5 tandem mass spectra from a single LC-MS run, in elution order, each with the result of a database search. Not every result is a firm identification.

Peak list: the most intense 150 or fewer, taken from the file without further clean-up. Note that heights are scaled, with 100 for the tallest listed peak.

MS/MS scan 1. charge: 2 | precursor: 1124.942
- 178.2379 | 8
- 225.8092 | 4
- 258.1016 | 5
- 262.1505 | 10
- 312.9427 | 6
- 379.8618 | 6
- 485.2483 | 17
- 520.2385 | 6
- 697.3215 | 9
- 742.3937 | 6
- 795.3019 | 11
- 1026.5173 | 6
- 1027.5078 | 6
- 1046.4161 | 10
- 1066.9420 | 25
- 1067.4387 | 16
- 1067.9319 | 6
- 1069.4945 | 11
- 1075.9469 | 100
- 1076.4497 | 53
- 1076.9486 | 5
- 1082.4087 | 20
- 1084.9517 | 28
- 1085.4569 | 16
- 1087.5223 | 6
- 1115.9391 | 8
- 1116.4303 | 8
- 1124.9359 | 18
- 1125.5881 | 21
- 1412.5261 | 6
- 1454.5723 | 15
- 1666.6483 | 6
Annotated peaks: [(262.1505, "y2"), (485.2483, "b5-H3PO4"), (520.2385, "y4"), (697.3215, "b7-H3PO4"), (795.3019, "b7"), (1069.4945, "b11-H3PO4"), (1075.9469, "parent-H3PO4^2"), (1076.4497, "parent-H3PO4^2 13C"), (1076.9486, "parent-H3PO4^2 13C2"), (1082.4087, "y9"), (1115.9391, "parent-H2O^2"), (1124.9359, "parent^2"), (1454.5723, "y13"), (1666.6483, "y15")]
Proposed sequence: SATRS[Phospho]PDSGLDC[Carbamidomethyl]GSEEEESR
Estimated probability: 80%
Also possible: S[Phospho]ATRSPDSGLDC[Carbamidomethyl]GSEEEESR, probability 5%; SAT[Phospho]RSPDSGLDC[Carbamidomethyl]GSEEEESR, probability 5%
The doubt is over which residue is modified.

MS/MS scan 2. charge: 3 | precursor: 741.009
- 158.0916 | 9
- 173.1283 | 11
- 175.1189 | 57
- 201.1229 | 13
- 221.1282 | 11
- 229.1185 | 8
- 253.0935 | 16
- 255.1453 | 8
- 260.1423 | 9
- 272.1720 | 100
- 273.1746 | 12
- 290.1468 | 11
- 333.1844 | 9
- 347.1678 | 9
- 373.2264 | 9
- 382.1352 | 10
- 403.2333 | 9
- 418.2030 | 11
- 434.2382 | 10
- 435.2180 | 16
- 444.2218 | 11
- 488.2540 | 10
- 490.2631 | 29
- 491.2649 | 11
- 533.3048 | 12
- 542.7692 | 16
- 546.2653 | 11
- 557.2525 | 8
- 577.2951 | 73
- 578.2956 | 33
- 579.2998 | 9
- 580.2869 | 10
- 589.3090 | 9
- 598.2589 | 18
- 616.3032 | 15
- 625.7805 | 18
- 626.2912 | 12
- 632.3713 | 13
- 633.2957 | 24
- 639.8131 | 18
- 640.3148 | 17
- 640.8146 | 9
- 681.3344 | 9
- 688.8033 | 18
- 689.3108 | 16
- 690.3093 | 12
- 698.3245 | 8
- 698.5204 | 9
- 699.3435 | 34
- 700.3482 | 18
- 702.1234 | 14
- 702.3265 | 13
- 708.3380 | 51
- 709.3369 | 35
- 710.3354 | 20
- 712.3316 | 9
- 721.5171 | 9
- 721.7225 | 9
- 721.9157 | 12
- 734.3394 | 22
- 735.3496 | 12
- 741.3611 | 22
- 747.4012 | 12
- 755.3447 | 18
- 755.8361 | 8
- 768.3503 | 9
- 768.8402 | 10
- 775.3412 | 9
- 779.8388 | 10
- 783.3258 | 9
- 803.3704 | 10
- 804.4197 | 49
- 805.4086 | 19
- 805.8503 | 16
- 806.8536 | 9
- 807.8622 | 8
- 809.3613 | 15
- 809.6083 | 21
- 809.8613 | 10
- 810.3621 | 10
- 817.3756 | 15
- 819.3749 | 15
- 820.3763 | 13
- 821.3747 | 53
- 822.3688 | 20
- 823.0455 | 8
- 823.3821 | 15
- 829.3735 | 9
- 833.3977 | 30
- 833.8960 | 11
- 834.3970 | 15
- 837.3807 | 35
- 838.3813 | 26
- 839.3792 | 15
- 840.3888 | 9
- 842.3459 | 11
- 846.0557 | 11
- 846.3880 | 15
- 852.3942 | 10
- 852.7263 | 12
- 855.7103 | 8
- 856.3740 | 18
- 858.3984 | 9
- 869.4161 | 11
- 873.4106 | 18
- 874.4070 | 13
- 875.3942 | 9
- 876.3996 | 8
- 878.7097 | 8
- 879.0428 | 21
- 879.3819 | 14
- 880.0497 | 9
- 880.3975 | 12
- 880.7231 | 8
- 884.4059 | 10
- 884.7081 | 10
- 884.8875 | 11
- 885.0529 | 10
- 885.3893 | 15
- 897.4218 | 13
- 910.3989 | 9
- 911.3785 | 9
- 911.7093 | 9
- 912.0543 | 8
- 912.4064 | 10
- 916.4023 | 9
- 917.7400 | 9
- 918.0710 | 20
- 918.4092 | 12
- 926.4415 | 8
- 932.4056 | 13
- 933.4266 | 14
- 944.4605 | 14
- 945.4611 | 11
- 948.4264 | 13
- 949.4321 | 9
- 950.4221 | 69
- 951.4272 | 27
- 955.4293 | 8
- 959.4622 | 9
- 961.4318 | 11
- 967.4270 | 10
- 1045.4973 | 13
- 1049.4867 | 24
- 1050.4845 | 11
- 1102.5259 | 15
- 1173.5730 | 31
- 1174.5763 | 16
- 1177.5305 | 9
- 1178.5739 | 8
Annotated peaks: [(158.0916, "y1-NH3"), (173.1283, "a2"), (175.1189, "y1"), (201.1229, "b2"), (333.1844, "y3"), (434.2382, "y4"), (533.3048, "y5"), (632.3713, "y6"), (681.3344, "y14-H3PO4^2"), (708.3380, "parent-H3PO4^3"), (747.4012, "y7"), (804.4197, "y8"), (858.3984, "b9-H2O"), (967.4270, "y19^2")]
Proposed sequence: LSSSKSGDNS[Phospho]SSSLGDVVTGTR
Estimated probability: 25%
Also possible: LSSSKSGDNSSS[Phospho]SLGDVVTGTR, probability 15%; LSSSKSGDNSS[Phospho]SSLGDVVTGTR, probability 15%; LSSSKSGDNSSSS[Phospho]LGDVVTGTR, probability 10%; none of these, probability 35%
The doubt is over which residue is modified.

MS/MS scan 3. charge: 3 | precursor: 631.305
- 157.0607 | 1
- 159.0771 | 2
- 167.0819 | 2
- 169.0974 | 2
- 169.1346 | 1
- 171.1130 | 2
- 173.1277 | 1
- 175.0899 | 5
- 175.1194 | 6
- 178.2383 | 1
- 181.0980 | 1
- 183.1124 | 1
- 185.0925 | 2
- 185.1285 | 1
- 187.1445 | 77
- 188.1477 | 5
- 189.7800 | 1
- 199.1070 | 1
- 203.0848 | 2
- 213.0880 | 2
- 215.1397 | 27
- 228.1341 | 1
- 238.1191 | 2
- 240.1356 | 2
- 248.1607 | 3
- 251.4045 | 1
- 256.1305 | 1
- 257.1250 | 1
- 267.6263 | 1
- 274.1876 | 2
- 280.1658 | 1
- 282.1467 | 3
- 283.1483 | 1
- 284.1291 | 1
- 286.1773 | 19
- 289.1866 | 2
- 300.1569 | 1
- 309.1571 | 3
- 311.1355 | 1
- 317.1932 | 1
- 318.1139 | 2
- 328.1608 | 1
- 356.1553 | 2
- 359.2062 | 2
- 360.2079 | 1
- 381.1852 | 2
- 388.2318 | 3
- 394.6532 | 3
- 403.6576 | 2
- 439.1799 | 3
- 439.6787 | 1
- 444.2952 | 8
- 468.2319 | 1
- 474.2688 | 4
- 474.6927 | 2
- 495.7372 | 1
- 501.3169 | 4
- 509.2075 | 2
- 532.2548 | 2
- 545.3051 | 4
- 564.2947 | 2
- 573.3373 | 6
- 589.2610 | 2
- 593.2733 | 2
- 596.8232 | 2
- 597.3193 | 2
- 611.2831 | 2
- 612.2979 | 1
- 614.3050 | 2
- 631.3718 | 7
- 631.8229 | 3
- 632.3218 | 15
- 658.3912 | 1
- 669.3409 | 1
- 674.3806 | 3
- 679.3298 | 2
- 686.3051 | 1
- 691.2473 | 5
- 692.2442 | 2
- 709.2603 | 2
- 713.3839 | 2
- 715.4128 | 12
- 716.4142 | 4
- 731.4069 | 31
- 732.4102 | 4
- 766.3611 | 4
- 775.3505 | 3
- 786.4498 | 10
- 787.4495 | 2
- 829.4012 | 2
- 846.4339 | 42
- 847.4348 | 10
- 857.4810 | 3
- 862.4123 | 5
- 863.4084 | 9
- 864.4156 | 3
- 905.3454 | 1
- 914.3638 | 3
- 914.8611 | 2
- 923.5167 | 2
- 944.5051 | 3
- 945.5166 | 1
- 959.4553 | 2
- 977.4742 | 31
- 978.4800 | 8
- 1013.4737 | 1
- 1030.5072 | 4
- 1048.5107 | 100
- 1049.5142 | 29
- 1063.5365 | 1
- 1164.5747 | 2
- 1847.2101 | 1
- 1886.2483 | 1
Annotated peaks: [(289.1866, "y3"), (356.1553, "b4-H2O"), (474.2688, "y5"), (545.3051, "y6"), (611.2831, "b7-H3PO4"), (658.3912, "y7"), (691.2473, "b7-H2O"), (692.2442, "b7-H2O 13C"), (709.2603, "b7"), (715.4128, "y8"), (716.4142, "y8 13C"), (786.4498, "y9"), (787.4495, "y9 13C"), (857.4810, "y10")]
Proposed sequence: QSSAPAS[Phospho]PAASAAGLAGQAAK
Estimated probability: 45%
Also possible: QSS[Phospho]APASPAASAAGLAGQAAK, probability 25%; QS[Phospho]SAPASPAASAAGLAGQAAK, probability 15%
The doubt is over which residue is modified.

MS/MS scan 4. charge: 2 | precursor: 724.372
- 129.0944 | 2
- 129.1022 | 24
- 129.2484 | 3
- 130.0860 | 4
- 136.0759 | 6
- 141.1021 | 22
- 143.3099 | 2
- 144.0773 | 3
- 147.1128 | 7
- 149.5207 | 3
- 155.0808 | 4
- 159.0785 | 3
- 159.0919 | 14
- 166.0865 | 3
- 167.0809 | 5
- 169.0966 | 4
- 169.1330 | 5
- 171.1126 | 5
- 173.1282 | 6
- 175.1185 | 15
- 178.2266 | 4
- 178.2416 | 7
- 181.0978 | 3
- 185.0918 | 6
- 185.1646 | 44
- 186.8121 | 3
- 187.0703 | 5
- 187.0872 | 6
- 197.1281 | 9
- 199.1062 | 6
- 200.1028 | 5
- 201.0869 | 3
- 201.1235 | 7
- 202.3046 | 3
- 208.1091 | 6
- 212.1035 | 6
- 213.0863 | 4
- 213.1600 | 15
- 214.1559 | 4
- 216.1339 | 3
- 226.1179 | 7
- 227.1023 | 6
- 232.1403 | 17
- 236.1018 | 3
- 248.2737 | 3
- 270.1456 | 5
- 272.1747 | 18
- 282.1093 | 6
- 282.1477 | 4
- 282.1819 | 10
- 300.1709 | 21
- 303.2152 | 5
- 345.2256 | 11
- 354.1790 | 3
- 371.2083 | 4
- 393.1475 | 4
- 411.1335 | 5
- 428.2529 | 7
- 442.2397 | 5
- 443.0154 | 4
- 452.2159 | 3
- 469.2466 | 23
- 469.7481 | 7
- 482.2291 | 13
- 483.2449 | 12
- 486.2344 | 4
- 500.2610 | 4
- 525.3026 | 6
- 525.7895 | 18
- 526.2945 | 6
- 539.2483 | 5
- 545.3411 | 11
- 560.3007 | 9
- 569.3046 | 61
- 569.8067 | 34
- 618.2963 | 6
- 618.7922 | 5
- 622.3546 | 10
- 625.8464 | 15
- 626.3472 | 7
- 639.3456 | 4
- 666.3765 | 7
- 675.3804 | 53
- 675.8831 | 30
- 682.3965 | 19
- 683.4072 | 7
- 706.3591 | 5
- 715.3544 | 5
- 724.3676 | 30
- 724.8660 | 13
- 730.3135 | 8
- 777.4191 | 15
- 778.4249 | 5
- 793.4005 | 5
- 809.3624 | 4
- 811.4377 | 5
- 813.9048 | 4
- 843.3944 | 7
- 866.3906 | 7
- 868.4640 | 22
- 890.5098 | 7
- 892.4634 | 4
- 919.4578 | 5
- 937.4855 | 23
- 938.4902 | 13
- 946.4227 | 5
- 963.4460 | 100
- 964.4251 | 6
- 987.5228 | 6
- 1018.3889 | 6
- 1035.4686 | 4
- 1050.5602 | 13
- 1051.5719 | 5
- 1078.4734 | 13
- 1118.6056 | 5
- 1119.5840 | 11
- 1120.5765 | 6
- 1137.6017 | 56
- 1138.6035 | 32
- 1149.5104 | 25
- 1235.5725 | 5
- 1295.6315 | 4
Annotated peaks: [(171.1126, "int. IG"), (173.1282, "int. IS-CO"), (175.1185, "y1"), (185.1646, "a2"), (187.0703, "int. GE"), (201.1235, "int. IS"), (213.1600, "b2"), (232.1403, "y2"), (282.1819, "b3-H2O"), (345.2256, "y3"), (469.2466, "y9-H3PO4^2"), (469.7481, "y9-H3PO4^2 13C"), (525.7895, "y10-H3PO4^2"), (526.2945, "y10-H3PO4^2 13C"), (545.3411, "y5"), (569.3046, "y11-H3PO4^2"), (569.8067, "y11-H3PO4^2 13C"), (618.2963, "y11^2"), (618.7922, "y11^2 13C"), (625.8464, "y12-H3PO4^2"), (626.3472, "y12-H3PO4^2 13C"), (675.3804, "parent-H3PO4^2"), (675.8831, "parent-H3PO4^2 13C"), (682.3965, "y6"), (715.3544, "parent-H2O^2"), (724.3676, "parent^2"), (724.8660, "parent^2 13C"), (811.4377, "y7"), (868.4640, "y8"), (892.4634, "b9-H3PO4"), (937.4855, "y9-H3PO4"), (938.4902, "y9-H3PO4 13C"), (1035.4686, "y9"), (1050.5602, "y10-H3PO4"), (1051.5719, "y10-H3PO4 13C"), (1118.6056, "b11-H3PO4"), (1137.6017, "y11-H3PO4"), (1138.6035, "y11-H3PO4 13C"), (1235.5725, "y11")]
Proposed sequence: VISLS[Phospho]GEHSIIGR
Estimated probability: 99%
Also possible: none
Further peaks fit a co-eluting peptide: LWADPGAQAC[Carbamidomethyl]FGR (2+, m/z 724.84): b2 300.1709, b3 371.2083, b4 486.2344, y8 866.3906, y9 963.4460, y10 1078.4734, y11 1149.5104

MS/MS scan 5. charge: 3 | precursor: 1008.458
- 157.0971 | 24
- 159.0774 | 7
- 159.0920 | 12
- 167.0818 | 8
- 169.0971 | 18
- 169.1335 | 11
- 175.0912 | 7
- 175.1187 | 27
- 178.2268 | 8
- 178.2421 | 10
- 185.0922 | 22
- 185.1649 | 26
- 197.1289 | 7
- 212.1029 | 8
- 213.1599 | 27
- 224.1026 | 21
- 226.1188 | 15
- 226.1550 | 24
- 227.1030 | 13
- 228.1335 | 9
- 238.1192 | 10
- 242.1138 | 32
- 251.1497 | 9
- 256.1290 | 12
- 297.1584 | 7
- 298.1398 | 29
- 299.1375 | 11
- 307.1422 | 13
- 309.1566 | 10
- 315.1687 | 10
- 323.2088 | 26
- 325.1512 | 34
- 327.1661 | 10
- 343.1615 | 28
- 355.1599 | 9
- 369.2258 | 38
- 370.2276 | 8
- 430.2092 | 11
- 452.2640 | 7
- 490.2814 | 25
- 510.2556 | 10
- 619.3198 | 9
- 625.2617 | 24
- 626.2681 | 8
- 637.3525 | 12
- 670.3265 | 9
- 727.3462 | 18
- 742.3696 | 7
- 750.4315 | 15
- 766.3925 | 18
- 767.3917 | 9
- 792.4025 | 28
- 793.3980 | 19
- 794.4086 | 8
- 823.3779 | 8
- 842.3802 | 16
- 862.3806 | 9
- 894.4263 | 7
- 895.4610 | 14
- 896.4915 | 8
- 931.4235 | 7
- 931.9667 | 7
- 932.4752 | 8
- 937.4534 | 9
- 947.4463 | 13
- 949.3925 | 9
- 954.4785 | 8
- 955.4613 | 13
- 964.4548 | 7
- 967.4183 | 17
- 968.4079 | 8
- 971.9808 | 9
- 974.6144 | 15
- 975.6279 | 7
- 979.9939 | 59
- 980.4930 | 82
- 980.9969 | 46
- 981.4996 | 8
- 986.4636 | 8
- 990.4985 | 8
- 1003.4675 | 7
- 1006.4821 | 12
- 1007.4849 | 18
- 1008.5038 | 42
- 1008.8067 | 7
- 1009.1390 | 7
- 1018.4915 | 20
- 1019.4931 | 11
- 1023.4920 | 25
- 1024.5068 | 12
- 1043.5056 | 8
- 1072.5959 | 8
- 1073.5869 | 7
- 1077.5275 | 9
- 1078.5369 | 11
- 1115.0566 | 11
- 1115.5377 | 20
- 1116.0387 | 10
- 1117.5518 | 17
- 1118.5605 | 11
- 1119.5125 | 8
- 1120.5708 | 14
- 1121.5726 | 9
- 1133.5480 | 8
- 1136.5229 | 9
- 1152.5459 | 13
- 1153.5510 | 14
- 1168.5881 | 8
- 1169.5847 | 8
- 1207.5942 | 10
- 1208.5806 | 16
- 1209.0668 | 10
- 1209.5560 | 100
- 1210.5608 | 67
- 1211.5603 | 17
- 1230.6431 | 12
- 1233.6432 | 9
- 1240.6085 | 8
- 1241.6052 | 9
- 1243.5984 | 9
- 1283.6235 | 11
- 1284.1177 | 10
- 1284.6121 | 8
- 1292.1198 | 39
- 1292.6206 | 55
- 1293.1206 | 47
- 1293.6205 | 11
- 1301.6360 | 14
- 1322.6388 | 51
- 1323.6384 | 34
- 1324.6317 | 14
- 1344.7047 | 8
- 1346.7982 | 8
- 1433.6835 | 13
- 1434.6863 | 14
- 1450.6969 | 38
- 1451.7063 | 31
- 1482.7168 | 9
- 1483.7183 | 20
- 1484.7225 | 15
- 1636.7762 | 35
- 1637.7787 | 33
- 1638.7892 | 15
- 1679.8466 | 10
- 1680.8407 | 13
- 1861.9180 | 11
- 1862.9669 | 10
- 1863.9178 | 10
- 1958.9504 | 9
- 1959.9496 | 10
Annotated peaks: [(157.0971, "a2"), (159.0774, "int. GT"), (159.0920, "immonium W"), (167.0818, "b2-H2O"), (169.0971, "int. PA"), (175.1187, "y1"), (185.0922, "b2"), (224.1026, "b3-H2O"), (226.1188, "int. PAG"), (226.1550, "int. PK"), (238.1192, "int. PGT-H2O"), (242.1138, "b3"), (256.1290, "int. PGT"), (315.1687, "a4"), (323.2088, "int. PPK"), (325.1512, "b4-H2O"), (327.1661, "int. GTPA"), (343.1615, "b4"), (355.1599, "int. PAGE"), (490.2814, "y4"), (619.3198, "y5"), (750.4315, "int. PPKWQI"), (766.3925, "y6"), (767.3917, "y6 13C"), (967.4183, "b12-H3PO4"), (979.9939, "y16^2"), (980.4930, "y16^2 13C"), (980.9969, "y16^2 13C2"), (981.4996, "y16^2 13C3"), (1023.4920, "y8"), (1152.5459, "y9"), (1153.5510, "y9 13C"), (1209.5560, "y10"), (1210.5608, "y10 13C"), (1211.5603, "y10 13C2"), (1243.5984, "y23-H3PO4^2"), (1292.1198, "y24-H3PO4^2"), (1292.6206, "y24-H3PO4^2 13C"), (1293.1206, "y24-H3PO4^2 13C2"), (1293.6205, "y24-H3PO4^2 13C3"), (1322.6388, "y11"), (1323.6384, "y11 13C"), (1324.6317, "y11 13C2"), (1433.6835, "y12-NH3"), (1434.6863, "y12-NH3 13C"), (1450.6969, "y12"), (1451.7063, "y12 13C"), (1636.7762, "y13"), (1637.7787, "y13 13C"), (1638.7892, "y13 13C2"), (1861.9180, "y15")]
Proposed sequence: SPGTPAGEGSGS[Phospho]PPKWQIGEQEFEALMR
Estimated probability: 60%
Also possible: SPGTPAGEGS[Phospho]GSPPKWQIGEQEFEALMR, probability 40%
The doubt is over which residue is modified.

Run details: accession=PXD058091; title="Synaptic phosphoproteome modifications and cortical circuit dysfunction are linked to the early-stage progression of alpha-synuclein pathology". Biological source: Mus musculus. Experimental condition: strain: C57; material: sensorimotor cortex homogenate; treatment: monomeric alpha-synuclein (control); time: 3 months post-injection; extract: phosphopeptide enrichment (PolyMAC). Proteins were cut into peptides with trypsin. Instrument = Orbitrap Fusion Lumos; fragmentation = HCD.